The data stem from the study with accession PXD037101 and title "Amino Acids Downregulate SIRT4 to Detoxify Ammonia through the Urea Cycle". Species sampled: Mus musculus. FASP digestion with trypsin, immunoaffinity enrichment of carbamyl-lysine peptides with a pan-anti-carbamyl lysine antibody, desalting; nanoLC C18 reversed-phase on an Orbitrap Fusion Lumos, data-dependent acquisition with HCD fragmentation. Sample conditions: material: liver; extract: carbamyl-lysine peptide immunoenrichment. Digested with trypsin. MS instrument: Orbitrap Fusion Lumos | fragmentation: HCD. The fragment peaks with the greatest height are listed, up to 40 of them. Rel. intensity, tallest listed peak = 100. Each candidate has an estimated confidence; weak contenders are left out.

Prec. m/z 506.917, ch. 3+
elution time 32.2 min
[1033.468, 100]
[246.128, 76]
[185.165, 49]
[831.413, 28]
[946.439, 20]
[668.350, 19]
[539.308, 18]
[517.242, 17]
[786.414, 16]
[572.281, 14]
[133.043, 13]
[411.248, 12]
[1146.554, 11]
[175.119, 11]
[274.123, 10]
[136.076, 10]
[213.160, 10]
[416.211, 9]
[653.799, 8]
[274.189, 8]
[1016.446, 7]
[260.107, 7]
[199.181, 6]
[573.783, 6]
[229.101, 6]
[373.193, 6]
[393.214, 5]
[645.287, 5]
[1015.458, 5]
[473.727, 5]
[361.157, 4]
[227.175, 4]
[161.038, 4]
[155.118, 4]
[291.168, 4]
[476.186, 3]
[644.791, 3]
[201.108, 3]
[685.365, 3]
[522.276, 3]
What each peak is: 175.119 y1 | 274.189 y2 | 411.248 y3 | 539.308 y4 | 668.350 y5 | 831.413 y6 | 416.211 y6²⁺ | 946.439 y7 | 473.727 y7²⁺ | 1033.468 y8 | 517.242 y8²⁺ | 1146.554 y9 | 573.783 y9²⁺ | 653.799 y10²⁺ | 213.160 b2 | 373.193 b3 | 522.276 y4-NH3 | 1015.458 y8-H2O | 1016.446 y8-NH3 | 644.791 y10-H2O²⁺ | 645.287 y10-NH3²⁺ | 185.165 a2 | 246.128 int C(+57.02)I-CO | 260.107 int VC(+57.02) | 274.123 int C(+57.02)I | 361.157 int C(+57.02)IS | 476.186 int C(+57.02)ISD | 133.043 imm C(cam) | 136.076 imm Y
Possible peptides:
1. LVC(+57.02)ISDYEQHVR (confidence 99%)
PTMs: carbamidomethylation on C3
Chemical formula: C65H103N19O21S
Intensity explained: 87%
Bond coverage: 10 of 11
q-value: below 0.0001
From protein: 2-Hydroxyacid oxidase 1 (Hao1, Q9WU19)
Measured neutral mass: 1517.729 Da
Order not fixed by the main ion series: L1-V2